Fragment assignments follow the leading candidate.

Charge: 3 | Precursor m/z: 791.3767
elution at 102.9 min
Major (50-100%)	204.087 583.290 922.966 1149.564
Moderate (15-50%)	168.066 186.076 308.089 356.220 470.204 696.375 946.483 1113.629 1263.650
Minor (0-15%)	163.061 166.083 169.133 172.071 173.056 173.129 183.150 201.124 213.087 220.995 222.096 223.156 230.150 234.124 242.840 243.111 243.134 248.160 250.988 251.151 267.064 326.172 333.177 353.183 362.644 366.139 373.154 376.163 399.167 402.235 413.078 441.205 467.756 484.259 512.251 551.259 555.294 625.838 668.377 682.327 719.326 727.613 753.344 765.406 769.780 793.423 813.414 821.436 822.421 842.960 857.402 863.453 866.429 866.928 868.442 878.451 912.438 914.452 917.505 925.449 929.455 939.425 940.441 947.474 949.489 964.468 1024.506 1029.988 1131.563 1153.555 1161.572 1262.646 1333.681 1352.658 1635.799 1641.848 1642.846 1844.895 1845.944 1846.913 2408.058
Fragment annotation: 168.07 HexNAc-2H2O oxonium, 172.07 internal-GN, 183.15 a2, 186.08 HexNAc-H2O oxonium, 204.09 HexNAc oxonium, 213.09 internal-PD, 230.15 y2-H2O, 248.16 y2, 326.17 b3, 366.14 HexHexNAc oxonium, 373.15 internal-DWA, 399.17 internal-PDW, 470.20 internal-PDWA, 484.26 a4, 512.25 b4, 555.29 a5, 583.29 b5, 668.38 a6, 696.38 b6, 719.33 y6-NH3, 793.42 b7, 821.44 Y0(2+), 922.97 Y1(2+), 929.46 y8-NH3, 946.48 y8, 1024.51 Y2(2+), 1263.65 b11, 1641.85 Y0
Proposed sequence: IPDWALPLWGN[Glycan:HexNAc2Hex2]MTK
Est. probability: 0.90
Error: +2.3 ppm | Matched intensity: 53%

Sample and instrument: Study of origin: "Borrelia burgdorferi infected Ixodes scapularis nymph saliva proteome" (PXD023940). Recorded for this sample: organism: Ixodes scapularis; material: saliva. Digestion was done with trypsin. The instrument in this experiment was Q Exactive.